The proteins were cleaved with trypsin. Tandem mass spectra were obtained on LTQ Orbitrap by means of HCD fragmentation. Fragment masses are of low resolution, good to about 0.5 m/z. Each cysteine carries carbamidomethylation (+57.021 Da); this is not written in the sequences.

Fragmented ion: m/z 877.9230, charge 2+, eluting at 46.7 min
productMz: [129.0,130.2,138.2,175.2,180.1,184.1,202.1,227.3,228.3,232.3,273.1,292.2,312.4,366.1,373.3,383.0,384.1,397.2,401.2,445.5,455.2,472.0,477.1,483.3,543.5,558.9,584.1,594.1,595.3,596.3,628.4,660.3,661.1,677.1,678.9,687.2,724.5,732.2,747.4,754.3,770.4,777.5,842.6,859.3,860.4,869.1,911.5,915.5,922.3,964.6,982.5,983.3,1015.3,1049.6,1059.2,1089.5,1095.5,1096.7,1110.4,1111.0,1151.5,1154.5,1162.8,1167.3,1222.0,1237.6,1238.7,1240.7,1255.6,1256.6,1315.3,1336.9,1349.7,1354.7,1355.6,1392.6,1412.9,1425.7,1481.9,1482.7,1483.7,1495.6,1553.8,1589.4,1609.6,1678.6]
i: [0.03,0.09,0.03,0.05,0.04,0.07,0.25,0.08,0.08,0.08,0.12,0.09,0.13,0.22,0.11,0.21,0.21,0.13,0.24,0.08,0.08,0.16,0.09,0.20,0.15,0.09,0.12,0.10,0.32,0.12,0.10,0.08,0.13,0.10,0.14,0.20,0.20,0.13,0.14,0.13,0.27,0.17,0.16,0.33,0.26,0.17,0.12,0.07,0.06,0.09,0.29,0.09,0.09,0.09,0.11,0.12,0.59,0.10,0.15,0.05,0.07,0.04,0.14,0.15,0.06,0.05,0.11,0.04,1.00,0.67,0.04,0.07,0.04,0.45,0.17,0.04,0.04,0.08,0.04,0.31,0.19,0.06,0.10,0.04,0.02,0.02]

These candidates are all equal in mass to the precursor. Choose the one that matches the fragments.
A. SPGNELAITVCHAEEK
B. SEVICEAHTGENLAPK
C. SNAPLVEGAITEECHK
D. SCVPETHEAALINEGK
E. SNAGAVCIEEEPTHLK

Candidate E, SNAGAVCIEEEPTHLK. How many b and y ions match? 2 for A, 2 for B, 6 for C, 1 for D and 17 for E.

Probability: 99%
Labelled peaks: 129.0 y1-H2O | 184.1 b2-H2O | 202.1 b2 | 273.1 b3 | 384.1 b5-NH3 | 397.2 y3 | 401.2 b5 | 595.3 y5 | 596.3 y5+i | 628.4 y10²⁺ | 660.3 b7 | 724.5 y6 | 777.5 y14²⁺ | 869.1 p-H2O²⁺ | 982.5 y8 | 983.3 y8+i | 1095.5 y9 | 1096.7 y9+i | 1237.6 y10-H2O | 1255.6 y10 | 1256.6 y10+i | 1354.7 y11 | 1355.6 y11+i | 1425.7 y12 | 1482.7 y13 | 1483.7 y13+i | 1495.6 b14 | 1553.8 y14